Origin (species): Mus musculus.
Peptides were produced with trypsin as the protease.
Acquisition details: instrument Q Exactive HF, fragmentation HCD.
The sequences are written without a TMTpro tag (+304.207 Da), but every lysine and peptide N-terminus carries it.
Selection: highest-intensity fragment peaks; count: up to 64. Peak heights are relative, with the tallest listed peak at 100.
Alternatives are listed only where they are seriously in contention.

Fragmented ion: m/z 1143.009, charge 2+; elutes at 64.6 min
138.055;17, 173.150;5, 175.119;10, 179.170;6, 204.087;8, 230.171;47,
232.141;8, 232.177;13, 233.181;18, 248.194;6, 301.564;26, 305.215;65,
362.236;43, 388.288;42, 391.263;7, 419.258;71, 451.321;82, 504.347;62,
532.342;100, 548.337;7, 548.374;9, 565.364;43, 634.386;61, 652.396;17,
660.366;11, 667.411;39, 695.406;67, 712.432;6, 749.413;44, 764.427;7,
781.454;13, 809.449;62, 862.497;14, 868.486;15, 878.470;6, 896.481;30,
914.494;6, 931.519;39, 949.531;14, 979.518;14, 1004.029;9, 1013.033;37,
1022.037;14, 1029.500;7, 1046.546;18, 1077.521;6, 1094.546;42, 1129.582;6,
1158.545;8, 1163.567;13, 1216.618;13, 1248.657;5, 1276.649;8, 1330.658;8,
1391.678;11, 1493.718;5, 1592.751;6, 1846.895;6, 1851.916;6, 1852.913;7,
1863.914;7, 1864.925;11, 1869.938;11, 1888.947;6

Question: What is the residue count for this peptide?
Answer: Residue count: 14.

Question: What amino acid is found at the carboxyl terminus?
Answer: Lysine (K).

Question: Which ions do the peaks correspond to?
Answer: 305.215 is intact tag, 362.236 is b1, 391.263 is a2, 419.258 is b2, 451.321 is y1, 504.347 is a3, 532.342 is b3, 548.337 is y2-NH3, 565.364 is y2, 634.386 is y3-H3PO4, 667.411 is a4, 695.406 is b4, 749.413 is y4-H3PO4, 781.454 is a5, 809.449 is b5, 862.497 is y5-H3PO4, 868.486 is a6, 878.470 is b6-H2O, 896.481 is b6, 979.518 is b7-CH4SO, 1029.500 is y6-H3PO4, 1094.546 is b8-CH4SO, 1158.545 is b8

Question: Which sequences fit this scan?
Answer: GGLYNSM[Oxidation]DS[Phospho]LDS[Phospho]NK
Conf.: 95%
Competing matches: none

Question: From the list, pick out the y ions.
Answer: y1 and y2.

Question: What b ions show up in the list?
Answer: b1, b2, b3, b4, b5, b6 and b8.

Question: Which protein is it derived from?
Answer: Disks large-associated protein 2 (Dlgap2, Q8BJ42), residues 662 to 675.

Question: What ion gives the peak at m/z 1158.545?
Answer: Ion: b8. m/z: 1158.545. Corresponds to the first 8 residues (GGLYNSMD), charge 1+.